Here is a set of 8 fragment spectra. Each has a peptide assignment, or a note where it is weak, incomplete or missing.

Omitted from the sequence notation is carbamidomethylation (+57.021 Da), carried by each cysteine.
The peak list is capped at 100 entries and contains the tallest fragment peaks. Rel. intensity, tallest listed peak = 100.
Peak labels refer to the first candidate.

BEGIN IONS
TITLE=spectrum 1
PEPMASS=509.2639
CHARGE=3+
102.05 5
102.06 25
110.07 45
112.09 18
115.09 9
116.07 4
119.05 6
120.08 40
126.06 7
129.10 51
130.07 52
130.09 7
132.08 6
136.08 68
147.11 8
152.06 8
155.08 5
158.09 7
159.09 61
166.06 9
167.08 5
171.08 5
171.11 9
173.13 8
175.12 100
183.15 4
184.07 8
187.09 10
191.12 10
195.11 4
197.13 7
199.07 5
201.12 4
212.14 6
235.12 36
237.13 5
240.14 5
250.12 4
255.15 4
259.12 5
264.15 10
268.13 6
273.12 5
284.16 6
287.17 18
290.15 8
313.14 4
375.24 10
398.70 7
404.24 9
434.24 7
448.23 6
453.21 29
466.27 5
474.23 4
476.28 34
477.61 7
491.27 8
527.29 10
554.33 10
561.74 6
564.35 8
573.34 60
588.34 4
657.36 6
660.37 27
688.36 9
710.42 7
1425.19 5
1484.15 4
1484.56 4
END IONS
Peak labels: y1+ (175.12); y3+ (375.24); y4+ (476.28); y5+ (573.34); y5++ (287.17); y6+ (660.37); y1-NH3+ (158.09); b2-H2O+ (212.14); b10-H3PO4++ (527.29); imm R-NH3 (112.09); imm W (159.09)
Candidate sequences:
- KTS(+79.97)IGLWSPTSLR, probability 50%
- KT(+79.97)SIGLWSPTSLR, probability 35%
- KTSIGLWS(+79.97)PTSLR, probability 5%
Same sequence; the site is what is uncertain.

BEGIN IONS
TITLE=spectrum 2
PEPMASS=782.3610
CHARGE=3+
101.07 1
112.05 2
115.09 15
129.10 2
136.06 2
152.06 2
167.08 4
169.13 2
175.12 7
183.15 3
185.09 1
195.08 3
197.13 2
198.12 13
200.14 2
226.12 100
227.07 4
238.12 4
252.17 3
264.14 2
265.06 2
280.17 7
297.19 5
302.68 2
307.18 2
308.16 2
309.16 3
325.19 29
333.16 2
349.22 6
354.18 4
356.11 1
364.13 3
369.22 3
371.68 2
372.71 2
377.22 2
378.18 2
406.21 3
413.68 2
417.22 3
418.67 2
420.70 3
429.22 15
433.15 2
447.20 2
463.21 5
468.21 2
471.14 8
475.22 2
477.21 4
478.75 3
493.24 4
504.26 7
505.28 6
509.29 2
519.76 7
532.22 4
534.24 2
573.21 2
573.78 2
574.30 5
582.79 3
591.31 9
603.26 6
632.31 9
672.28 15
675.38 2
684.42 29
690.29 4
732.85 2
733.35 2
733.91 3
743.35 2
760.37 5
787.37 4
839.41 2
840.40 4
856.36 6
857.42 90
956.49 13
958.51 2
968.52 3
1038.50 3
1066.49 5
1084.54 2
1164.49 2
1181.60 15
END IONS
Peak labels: y1+ (175.12); y4+ (417.22); y6+ (632.31); y7+ (760.37); y8+ (857.42); y8++ (429.22); y9+ (956.49); y9++ (478.75); y11+ (1181.60); y11++ (591.31); b2+ (197.13); b3+ (364.13); b5+ (532.22); b6+ (603.26); b7+ (690.29); y7-NH3+ (743.35); y7-H2O++ (371.68); y8-H2O+ (839.41); y8-NH3+ (840.40); y8-NH3++ (420.70); y11-NH3++ (582.79); b6-H3PO4+ (505.28); b7-H2O+ (672.28); b9-H3PO4+ (856.36); b11-H3PO4+ (1066.49); a2+ (169.13); int SP-H2O (167.08); int SP (185.09); int PQ-CO (198.12); int PQ (226.12); int PS(+79.97) (265.06); int PQV (325.19); int PQQ (354.18); int PS(+79.97)PA (433.15); imm Q (101.07)
Candidate sequences:
- VPS(+79.97)PAASPS(+79.97)PIPQVPQQSGGQR, probability 70%
- VPS(+79.97)PAAS(+79.97)PSPIPQVPQQSGGQR, probability 30%
Same sequence; the site is what is uncertain.

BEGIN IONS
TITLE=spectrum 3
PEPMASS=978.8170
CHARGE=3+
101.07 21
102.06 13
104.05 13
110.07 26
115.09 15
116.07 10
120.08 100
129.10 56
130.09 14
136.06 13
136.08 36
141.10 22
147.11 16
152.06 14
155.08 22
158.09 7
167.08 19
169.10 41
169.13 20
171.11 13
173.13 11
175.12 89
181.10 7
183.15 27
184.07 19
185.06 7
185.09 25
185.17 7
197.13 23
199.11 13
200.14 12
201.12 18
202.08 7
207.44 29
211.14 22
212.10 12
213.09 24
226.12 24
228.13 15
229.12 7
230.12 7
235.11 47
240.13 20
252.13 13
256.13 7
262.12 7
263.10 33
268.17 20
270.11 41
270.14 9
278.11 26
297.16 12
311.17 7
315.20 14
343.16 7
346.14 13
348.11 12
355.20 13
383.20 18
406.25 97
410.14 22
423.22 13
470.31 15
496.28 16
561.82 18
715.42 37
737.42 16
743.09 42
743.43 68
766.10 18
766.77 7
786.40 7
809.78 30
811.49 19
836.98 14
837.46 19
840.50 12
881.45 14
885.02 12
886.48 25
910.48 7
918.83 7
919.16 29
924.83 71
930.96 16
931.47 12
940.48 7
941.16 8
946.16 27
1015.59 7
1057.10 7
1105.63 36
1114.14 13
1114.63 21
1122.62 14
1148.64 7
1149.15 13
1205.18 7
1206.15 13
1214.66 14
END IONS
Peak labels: y1+ (175.12); y4+ (470.31); y7+ (811.49); y7++ (406.25); y10++ (561.82); y13++ (715.42); y15++ (836.98); y21++ (1114.14); b2+ (263.10); b3+ (410.14); y1-NH3+ (158.09); y16-NH3++ (885.02); y20-NH3++ (1057.10); y22-H3PO4++ (1148.64); b3-CH4SO+ (346.14); a2+ (235.11); parent-H3PO4+++ (946.16); int PTG (256.13); int PTGS (343.16); int PVDA (383.20); imm M (104.05); imm F (120.08); y21++ 13C (1114.63); y22-H3PO4++ 13C (1149.15)
Candidate sequences:
- DFM(+15.99)MS(+79.97)PTGSVISRPPLPVDANRPVVR, probability 80%
- DFMM(+15.99)S(+79.97)PTGSVISRPPLPVDANRPVVR, probability 5%
Same sequence; the site is what is uncertain.

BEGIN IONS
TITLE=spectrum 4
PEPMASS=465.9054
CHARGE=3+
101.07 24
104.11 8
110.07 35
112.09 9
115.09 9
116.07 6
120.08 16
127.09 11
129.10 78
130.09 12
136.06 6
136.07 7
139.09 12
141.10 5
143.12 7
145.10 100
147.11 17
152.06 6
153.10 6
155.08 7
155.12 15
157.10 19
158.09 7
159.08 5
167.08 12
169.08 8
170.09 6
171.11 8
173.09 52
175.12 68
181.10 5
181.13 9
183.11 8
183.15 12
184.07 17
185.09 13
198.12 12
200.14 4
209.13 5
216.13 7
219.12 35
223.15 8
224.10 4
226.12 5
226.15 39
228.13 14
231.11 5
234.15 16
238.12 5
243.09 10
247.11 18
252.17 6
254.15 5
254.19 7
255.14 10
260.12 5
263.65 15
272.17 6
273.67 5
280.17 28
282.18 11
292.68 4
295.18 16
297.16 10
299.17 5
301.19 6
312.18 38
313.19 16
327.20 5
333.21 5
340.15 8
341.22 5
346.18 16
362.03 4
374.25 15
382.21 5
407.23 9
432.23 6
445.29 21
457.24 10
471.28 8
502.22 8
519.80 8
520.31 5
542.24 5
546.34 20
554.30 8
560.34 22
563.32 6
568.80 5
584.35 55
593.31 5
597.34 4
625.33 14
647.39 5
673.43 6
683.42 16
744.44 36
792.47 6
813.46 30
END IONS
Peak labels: y1+ (175.12); y3+ (374.25); y4+ (445.29); y4++ (223.15); y5+ (546.34); y5++ (273.67); y6+ (647.39); y7+ (744.44); y10++ (568.80); b2+ (173.09); b3+ (260.12); y1-NH3+ (158.09); y8-H3PO4+ (813.46); y8-H3PO4++ (407.23); y9-H3PO4++ (471.28); y10-H3PO4++ (519.80); y11-H3PO4++ (563.32); b2-H2O+ (155.08); b6-H3PO4+ (554.30); a2+ (145.10); int SPK-H2O (295.18); int SPK (313.19); imm R-NH3 (112.09)
Candidate sequences:
- TASPKS(+79.97)PTTAAKR, probability 99%

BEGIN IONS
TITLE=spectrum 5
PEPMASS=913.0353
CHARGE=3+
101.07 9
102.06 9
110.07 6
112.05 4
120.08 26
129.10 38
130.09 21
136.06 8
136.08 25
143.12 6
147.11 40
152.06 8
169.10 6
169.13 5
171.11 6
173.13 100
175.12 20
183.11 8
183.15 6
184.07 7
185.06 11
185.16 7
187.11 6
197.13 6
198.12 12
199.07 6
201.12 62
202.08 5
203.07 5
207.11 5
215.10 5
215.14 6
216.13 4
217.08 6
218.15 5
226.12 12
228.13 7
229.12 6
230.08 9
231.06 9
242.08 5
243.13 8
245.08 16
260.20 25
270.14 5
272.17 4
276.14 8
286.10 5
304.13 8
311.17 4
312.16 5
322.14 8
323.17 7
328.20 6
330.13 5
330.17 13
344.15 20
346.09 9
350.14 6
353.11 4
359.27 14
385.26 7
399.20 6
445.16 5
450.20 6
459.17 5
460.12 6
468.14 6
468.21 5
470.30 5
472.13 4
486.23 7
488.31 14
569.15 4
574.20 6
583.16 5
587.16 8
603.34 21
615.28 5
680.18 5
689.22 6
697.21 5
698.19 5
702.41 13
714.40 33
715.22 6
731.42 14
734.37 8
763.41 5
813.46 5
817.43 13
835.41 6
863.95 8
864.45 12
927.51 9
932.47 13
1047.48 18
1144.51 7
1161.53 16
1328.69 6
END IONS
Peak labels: y1+ (147.11); y2+ (260.20); y3+ (359.27); y4+ (488.31); y5+ (603.34); y6+ (702.41); y7+ (817.43); y8+ (932.47); y9+ (1047.48); y10+ (1161.53); b2+ (201.12); b3+ (330.17); y1-H2O+ (129.10); y1-NH3+ (130.09); y4-H2O+ (470.30); y10-NH3+ (1144.51); b2-H2O+ (183.11); b3-H2O+ (312.16); b5-H2O+ (486.23); a2+ (173.13); int DV-CO (187.11); int ES-H2O (199.07); int ND-CO (202.08); int DD-CO (203.07); int DV (215.10); int LE-CO (215.14); int ES (217.08); int LN (228.13); int DL (229.12); int ND (230.08); int DD (231.06); int LE (243.13); int DE (245.08); int FQ (276.14); int SSF-H2O (304.13); int SSF (322.14); int DDV (330.13); int DDL (344.15); int DDD (346.09); int DDDV (445.16); int SSFQ (450.20); int DDDL (459.17); imm Q (101.07); imm E (102.06); imm F (120.08)
Candidate sequences:
- SLESSFQS(+79.97)DGDDDLNDDDVDEVIK, probability 40%
- SLESS(+79.97)FQSDGDDDLNDDDVDEVIK, probability 35%
- SLES(+79.97)SFQSDGDDDLNDDDVDEVIK, probability 25%
Same sequence; the site is what is uncertain.

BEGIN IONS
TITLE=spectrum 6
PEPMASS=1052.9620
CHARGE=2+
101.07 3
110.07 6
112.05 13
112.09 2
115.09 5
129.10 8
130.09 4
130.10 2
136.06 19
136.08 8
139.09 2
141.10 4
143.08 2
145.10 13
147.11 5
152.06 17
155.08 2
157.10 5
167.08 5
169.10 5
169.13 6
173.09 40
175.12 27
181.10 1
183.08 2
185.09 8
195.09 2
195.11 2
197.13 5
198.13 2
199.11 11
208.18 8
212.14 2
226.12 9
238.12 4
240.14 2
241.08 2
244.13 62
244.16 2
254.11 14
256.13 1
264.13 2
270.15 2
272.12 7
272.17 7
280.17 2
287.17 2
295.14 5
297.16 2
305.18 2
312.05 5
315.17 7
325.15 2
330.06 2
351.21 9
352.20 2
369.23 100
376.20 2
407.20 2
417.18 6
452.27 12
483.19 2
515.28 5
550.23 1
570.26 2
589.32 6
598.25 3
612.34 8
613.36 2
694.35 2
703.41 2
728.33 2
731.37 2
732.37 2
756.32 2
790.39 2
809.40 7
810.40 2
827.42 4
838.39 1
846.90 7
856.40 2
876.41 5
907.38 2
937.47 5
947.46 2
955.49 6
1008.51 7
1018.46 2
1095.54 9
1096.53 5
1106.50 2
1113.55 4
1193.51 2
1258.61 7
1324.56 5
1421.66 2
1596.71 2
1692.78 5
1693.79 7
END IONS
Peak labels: y1+ (175.12); y2+ (272.17); y3+ (369.23); y7+ (907.38); y10+ (1193.51); b2+ (173.09); b3+ (244.13); b4+ (315.17); y3-H2O+ (351.21); y3-NH3+ (352.20); y4-H3PO4+ (452.27); y5-H3PO4+ (589.32); y7-H3PO4+ (809.40); y8-H3PO4+ (937.47); y9-H3PO4+ (1008.51); y10-H3PO4+ (1095.54); y11-H3PO4+ (1258.61); y12-H3PO4+ (1421.66); y15-H3PO4+ (1692.78); y15-H3PO4++ (846.90); b2-H2O+ (155.08); b3-H2O+ (226.12); b4-H2O+ (297.16); a2+ (145.10); a4+ (287.17); int AA-CO (115.09); int AP-CO (141.10); int AA (143.08); int PS-CO (157.10); int PS-H2O (167.08); int AP (169.10); int PS (185.09); int PP (195.11); int APS-H2O (238.12); int AAP (240.14); int PSS-H2O (254.11); int APS (256.13); int PSS (272.12); int PSSYY (598.25); imm Q (101.07); imm H (110.07); imm R-NH3 (112.09); imm Y (136.08); y15-H3PO4+ 13C (1693.79)
Candidate sequences:
- TAAAPSSYYSAQGYHT(+79.97)PPR, probability 99%

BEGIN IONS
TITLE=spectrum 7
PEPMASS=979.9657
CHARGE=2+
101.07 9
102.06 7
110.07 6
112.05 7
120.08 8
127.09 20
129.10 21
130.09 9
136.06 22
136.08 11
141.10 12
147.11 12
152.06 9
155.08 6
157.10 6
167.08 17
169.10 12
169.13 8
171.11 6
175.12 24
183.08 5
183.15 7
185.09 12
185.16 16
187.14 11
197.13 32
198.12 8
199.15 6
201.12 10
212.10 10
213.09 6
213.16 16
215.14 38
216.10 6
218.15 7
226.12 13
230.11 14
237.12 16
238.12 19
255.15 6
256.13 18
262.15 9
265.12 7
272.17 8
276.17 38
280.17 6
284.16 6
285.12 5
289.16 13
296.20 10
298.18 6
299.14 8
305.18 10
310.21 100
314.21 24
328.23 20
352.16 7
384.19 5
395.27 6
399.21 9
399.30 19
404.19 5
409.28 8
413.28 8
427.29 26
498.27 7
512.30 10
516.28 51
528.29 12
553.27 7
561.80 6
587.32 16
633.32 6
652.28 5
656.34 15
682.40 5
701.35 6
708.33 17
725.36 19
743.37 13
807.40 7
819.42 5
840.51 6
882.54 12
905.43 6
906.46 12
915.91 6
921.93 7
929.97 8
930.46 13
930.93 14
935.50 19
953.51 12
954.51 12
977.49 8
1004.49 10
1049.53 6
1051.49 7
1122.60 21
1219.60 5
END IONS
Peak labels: y1+ (147.11); y2+ (218.15); y3+ (305.18); y5+ (516.28); y6+ (587.32); y10+ (1051.49); b2+ (215.14); b3+ (328.23); b4+ (427.29); y1-H2O+ (129.10); y1-NH3+ (130.09); y2-NH3+ (201.12); y5-H2O+ (498.27); y7-H3PO4+ (656.34); y8-H3PO4+ (743.37); y10-H3PO4+ (953.51); b2-H2O+ (197.13); b3-H2O+ (310.21); b4-H2O+ (409.28); a2+ (187.14); a4+ (399.30); int PLS-H2O (280.17); int TLV-H2O (296.20); int PLS (298.18); int PNS (299.14); int TLV (314.21); int TLVV (413.28); y10-H3PO4+ 13C (954.51)
Candidate sequences:
- LTLVVTNS(+79.97)PLSS(+79.97)APNSAK, probability 80%
- LTLVVT(+79.97)NSPLSS(+79.97)APNSAK, probability 10%
- LTLVVTNS(+79.97)PLS(+79.97)SAPNSAK, probability 10%
Same sequence; the site is what is uncertain.

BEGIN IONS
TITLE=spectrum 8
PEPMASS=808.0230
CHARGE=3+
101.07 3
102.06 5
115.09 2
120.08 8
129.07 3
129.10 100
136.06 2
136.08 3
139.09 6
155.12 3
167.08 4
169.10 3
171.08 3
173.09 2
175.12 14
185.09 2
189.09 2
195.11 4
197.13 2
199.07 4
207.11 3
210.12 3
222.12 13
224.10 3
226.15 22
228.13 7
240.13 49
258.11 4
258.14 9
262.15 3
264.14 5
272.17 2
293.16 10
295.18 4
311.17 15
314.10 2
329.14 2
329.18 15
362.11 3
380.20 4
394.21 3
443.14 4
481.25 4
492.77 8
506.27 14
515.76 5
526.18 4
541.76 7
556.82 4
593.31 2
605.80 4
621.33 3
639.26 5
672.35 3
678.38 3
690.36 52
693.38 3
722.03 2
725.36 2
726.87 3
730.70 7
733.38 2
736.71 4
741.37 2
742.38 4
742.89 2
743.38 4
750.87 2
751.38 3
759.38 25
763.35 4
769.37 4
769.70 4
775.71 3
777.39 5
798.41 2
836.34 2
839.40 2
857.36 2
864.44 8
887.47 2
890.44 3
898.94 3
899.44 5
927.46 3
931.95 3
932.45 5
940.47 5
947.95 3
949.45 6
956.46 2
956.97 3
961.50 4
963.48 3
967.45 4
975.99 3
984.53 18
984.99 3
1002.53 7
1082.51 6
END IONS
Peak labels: y1+ (175.12); y2+ (262.15); y4+ (506.27); y5+ (593.31); y6+ (690.36); y7+ (857.36); y9+ (1082.51); y9++ (541.76); y10++ (605.80); y12++ (726.87); b2+ (258.14); b3+ (329.18); y6-H2O+ (672.35); y7-H3PO4+ (759.38); y7-H3PO4++ (380.20); y8-H3PO4+ (887.47); y8-H2O+ (967.45); y9-H3PO4+ (984.53); y9-H3PO4++ (492.77); y10-H3PO4++ (556.82); y11-H3PO4++ (621.33); y15-H3PO4++ (864.44); y16-H3PO4++ (947.95); b2-H2O+ (240.13); b3-H2O+ (311.17); a1+ (102.06); int PS-H2O (167.08); int AT (173.09); int PS (185.09); int KP (226.15); imm F (120.08)
Candidate sequences:
- EKATS(+79.97)DEEIEKPKS(+79.97)PSPFSR, probability 90%
- EKAT(+79.97)SDEEIEKPKS(+79.97)PSPFSR, probability 10%
Same sequence; the site is what is uncertain.

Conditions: Sample organism: Neurospora crassa. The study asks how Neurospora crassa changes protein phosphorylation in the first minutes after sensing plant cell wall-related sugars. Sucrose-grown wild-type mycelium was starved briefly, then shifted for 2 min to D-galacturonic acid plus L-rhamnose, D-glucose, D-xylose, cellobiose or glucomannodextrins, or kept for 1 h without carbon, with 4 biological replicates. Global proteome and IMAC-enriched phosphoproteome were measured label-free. Proteolysis was carried out with trypsin. Mass spectrometer: Q Exactive.